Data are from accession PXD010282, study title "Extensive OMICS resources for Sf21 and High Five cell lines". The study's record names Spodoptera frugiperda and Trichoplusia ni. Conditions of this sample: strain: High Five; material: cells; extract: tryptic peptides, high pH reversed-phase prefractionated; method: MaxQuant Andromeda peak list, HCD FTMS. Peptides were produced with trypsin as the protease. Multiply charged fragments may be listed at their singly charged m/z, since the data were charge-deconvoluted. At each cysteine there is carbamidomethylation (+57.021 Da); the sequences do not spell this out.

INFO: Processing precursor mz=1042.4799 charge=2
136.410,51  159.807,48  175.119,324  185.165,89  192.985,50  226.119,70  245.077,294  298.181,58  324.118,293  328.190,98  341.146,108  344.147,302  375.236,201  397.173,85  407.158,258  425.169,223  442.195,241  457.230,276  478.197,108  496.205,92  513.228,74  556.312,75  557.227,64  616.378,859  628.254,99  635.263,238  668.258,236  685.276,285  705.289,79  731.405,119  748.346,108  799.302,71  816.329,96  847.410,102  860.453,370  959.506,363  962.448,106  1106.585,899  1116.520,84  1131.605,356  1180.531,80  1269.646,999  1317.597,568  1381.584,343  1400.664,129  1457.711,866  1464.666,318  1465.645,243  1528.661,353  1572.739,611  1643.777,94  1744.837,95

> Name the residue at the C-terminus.
Arginine, written R.

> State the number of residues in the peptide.
Residue count: 18.

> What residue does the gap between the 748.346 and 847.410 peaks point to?
The gap equals 99.064 and corresponds to valine (V), which has a residue mass of 99.068.

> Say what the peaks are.
175.119 -> y1 | 635.263 -> y5 | 748.346 -> y6 | 847.410 -> y7 | 962.448 -> y8 | 1180.531 -> y10 | 1381.584 -> y12 | 1528.661 -> y13 | 328.190 -> b3 | 457.230 -> b4 | 1116.520 -> y10-CH4SO | 1317.597 -> y12-CH4SO | 1464.666 -> y13-CH4SO | 185.165 -> a2

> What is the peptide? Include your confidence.
- LVDEVFSNAM(ox)DVLSEEDR | 99%

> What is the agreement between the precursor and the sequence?
With a calculated m/z of 1042.4781, the error comes to +1.8 ppm.

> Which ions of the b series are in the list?
b3 and b4.

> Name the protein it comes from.
RNA helicase (LOC113502214, A0A7E5WGD4, Trichoplusia ni), residues 405 to 422.